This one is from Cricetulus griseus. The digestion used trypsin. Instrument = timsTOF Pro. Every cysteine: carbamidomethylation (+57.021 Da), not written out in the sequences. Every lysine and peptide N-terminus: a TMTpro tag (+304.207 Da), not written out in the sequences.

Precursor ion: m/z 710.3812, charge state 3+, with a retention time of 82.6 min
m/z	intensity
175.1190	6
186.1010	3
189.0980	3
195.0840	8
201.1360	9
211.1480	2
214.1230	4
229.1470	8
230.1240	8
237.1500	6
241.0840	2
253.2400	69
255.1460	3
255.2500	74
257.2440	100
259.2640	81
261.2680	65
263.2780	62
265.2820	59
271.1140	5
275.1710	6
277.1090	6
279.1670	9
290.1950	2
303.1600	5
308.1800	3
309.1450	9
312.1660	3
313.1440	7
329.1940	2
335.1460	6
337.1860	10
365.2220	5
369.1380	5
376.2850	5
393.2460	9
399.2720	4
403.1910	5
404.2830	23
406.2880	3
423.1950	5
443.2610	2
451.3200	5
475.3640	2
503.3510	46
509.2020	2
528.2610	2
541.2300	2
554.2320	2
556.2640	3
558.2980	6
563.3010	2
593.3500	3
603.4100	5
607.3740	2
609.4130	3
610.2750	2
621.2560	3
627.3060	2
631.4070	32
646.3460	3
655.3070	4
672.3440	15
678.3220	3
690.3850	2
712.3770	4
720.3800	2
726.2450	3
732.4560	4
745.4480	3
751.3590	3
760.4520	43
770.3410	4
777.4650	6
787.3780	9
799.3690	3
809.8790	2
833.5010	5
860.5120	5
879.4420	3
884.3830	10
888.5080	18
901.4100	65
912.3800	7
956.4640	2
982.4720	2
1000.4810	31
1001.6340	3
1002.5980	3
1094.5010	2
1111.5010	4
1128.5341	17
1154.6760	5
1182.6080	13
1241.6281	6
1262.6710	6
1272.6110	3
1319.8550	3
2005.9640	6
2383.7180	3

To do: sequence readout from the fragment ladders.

At charge 3+, a precursor m/z of 710.3812 gives a neutral mass of 2128.122 Da.

y ions, from the C-terminus, starting at water plus a proton (19.018):
y1 175.1190: +156.1012 = R
y3 329.1940: +154.0750 = possibly G + P (order not shown)
y5 558.2980: +229.1040 = possibly Q + T (order not shown)
y6 672.3440: +114.0460 = N
y7 787.3780: +115.0340 = D
y8 901.4100: +114.0320 = N
y9 1000.4810: +99.0710 = V
y10 1128.5341: +128.0531 = Q
y11 1241.6281: +113.0940 = L/I
What remains between the final y ion and the whole peptide (MH+)? 887.50 = residues not identified by this step

The b ladder begins at 1.007 (a proton) and is read from the N-terminus:
b1 404.2830: +403.2757 = V with the terminal +304.21
b2 503.3510: +99.0680 = V
b3 631.4070: +128.0560 = Q
b4 760.4520: +129.0450 = E
b5 888.5080: +128.0560 = Q

So far the sequence reads VVQEQLQVNDN[229.1040][154.0750]R, with masses in place of the unread parts. Any L could be I.

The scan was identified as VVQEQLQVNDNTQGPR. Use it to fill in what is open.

- TQ: calculated 229.106, observed 229.1040
- GP: calculated 154.074, observed 154.0750
Calculated mass 2128.120 Da; observed 2128.122 Da.

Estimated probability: 0.99
Labelled peaks:
| m/z | ion |
|---|---|
| 175.12 | y1 |
| 329.19 | y3 |
| 558.30 | y5 |
| 672.34 | y6 |
| 787.38 | y7 |
| 901.41 | y8 |
| 1000.48 | y9 |
| 1128.53 | y10 |
| 1241.63 | y11 |
| 404.28 | b1 |
| 503.35 | b2 |
| 631.41 | b3 |
| 760.45 | b4 |
| 888.51 | b5 |
| 255.15 | y2-NH3 |
| 312.17 | y3-NH3 |
| 655.31 | y6-NH3 |
| 770.34 | y7-NH3 |
| 884.38 | y8-NH3 |
| 982.47 | y9-H2O |
| 1111.50 | y10-NH3 |
| 556.26 | y10-NH3(2+) |
| 376.29 | a1 |
| 475.36 | a2 |
| 603.41 | a3 |
| 732.46 | a4 |
| 860.51 | a5 |